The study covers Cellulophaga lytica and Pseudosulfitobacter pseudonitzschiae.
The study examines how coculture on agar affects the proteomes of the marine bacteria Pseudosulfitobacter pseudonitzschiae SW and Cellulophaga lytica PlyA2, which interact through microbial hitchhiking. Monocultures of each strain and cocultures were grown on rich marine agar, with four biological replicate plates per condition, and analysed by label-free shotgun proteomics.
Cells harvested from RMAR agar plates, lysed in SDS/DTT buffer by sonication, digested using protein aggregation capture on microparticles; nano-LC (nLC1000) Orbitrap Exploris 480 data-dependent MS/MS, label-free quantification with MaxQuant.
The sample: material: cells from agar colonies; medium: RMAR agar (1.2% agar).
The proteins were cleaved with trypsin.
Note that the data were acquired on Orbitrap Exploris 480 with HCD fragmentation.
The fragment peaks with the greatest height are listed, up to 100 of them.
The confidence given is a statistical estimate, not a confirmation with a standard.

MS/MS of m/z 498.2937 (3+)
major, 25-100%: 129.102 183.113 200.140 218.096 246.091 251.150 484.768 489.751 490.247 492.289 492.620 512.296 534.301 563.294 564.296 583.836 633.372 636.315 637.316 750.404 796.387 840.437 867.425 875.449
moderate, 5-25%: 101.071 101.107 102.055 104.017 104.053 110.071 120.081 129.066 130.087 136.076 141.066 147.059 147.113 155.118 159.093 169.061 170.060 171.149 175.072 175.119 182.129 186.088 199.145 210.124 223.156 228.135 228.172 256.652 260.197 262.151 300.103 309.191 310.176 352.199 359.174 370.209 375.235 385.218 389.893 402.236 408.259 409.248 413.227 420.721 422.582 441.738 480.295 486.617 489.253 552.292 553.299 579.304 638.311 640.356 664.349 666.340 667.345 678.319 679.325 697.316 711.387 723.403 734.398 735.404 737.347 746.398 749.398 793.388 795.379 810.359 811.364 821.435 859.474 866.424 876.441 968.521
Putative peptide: QVVVVKEAQHLSR, very strong, 99%
Mods: none
Elemental formula: C65H113N21O19
Monoisotopic mass: 1491.8522 Da
Precursor error: +4.8 ppm
Share of listed intensity explained: 32%
Bonds covered: 11 of 12
Protein: DNA polymerase III subunit delta (Celly_2777, F0RB17)
Observed mass: 1491.859 Da
Peak assignments: 101.071: a1; 101.107: K immonium; 102.055: E immonium; 110.071: H immonium; 175.119: y1; 200.140: a2; 210.124: b2-H2O; 228.135: b2; 256.652: y4(2+); 262.151: y2; 309.191: b3-H2O; 310.176: b3-NH3; 375.235: y3; 408.259: b4-H2O; 409.248: b4-NH3; 420.721: y7(2+); 422.582: y11(3+); 484.768: y8(2+); 492.289: precursor-H2O(3+); 492.620: precursor-NH3(3+); 512.296: y4; 534.301: y9(2+); 583.836: y10(2+); 633.372: y11(2+); 640.356: y5; 711.387: y6; 840.437: y7; 968.521: y8